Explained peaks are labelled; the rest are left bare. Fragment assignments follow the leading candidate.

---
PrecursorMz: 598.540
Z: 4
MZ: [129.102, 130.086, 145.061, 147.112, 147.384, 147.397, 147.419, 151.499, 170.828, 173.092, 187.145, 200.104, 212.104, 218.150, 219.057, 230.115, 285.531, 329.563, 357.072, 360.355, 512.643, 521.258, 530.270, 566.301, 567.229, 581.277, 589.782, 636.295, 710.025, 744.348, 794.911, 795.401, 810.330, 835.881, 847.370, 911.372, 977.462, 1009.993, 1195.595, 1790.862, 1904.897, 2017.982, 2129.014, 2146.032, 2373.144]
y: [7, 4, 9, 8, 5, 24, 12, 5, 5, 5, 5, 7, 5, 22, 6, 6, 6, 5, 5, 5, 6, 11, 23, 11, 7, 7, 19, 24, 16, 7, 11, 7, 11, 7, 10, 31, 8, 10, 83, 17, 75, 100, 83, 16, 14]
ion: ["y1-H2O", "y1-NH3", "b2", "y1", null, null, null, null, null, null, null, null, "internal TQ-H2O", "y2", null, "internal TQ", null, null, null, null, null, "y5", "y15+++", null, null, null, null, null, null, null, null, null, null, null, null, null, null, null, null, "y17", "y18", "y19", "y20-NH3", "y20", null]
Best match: SGTQLNSDSGKRPLNAEDSSEAK
Confidence: fairly high
Modifications: none
Formula: C95H159N31O41
Calculated mass: 2390.1310 Da
Intensity explained: 50%
Bonds covered: 9 of 22
Source protein: Zinc finger protein on ecdysone puffs isoform X3 (LOC113494806, A0A7E5VLA6)
Location: 482-504
Organism: Trichoplusia ni
Observed mass: 2390.131 Da

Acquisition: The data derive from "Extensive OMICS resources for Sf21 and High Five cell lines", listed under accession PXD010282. The study's record names Spodoptera frugiperda and Trichoplusia ni. Recorded for this sample: strain: High Five; material: cells; extract: tryptic peptides, high pH reversed-phase prefractionated; method: MaxQuant Andromeda peak list, HCD FTMS. The proteins underwent trypsin digestion. The peak lists were processed by MaxQuant, which moves fragments of known charge to their 1+ m/z.